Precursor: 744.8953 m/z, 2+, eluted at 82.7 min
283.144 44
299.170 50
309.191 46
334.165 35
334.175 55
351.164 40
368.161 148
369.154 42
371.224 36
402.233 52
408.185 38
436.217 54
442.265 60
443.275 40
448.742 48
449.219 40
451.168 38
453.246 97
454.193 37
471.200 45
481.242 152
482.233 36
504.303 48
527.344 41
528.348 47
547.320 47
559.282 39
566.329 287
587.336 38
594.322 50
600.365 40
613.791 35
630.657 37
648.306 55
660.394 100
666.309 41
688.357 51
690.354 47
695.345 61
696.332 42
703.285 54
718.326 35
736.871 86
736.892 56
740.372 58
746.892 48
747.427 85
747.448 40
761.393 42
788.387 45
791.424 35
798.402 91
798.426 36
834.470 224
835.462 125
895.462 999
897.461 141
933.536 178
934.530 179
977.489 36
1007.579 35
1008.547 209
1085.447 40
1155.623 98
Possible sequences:
- LGYFLPAEFLYR: fair, 80%
Identified fragments: 334.175 (b3); 368.161 (internal-GYF); 453.246 (a4); 481.242 (b4); 566.329 (a5); 594.322 (b5); 688.357 (y11++); 798.426 (y6); 895.462 (y7); 1008.547 (y8); 1155.623 (y9)

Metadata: Organism of origin: Homo sapiens. Recorded for this sample: material: esophagogastric junction tissue. Proteins were subjected to digestion with trypsin. Instrument used: autoflex.